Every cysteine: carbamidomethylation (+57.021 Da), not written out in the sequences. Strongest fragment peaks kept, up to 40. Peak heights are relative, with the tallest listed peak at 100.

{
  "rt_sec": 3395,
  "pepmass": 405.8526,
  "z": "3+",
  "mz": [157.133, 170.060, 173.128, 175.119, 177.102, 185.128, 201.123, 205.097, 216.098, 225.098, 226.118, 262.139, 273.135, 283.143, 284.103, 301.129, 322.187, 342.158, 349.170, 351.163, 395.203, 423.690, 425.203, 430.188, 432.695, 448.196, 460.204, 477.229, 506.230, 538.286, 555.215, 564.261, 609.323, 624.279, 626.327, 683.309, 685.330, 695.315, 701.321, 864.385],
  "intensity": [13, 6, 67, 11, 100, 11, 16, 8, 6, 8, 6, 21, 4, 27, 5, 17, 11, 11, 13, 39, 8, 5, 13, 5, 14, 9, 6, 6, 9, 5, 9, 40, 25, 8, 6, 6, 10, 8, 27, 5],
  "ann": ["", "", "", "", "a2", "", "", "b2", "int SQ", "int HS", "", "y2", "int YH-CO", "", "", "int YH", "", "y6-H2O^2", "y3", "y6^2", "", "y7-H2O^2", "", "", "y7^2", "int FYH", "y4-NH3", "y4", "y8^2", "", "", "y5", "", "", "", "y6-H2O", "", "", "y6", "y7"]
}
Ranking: {"GFFYHSQSDK": 0.99}
Modifications: none | Molecular formula: C56H74N14O17 | Precursor error: +0.3 ppm | Explained intensity: 57% | Backbone bonds with an ion: 7 of 9 | Order taken from the database: G1-F2, D9-K10

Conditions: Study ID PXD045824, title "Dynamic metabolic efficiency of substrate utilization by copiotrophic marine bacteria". Species in the dataset: Alteromonas macleodii and Ruegeria pomeroyi DSS-3. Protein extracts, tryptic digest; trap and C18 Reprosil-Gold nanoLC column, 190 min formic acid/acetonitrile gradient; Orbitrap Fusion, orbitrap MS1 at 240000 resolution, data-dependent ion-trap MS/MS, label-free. The sample: strain: DSS-3; material: cells; medium: acetate. The proteins underwent trypsin digestion. Spectra were acquired on Orbitrap Fusion.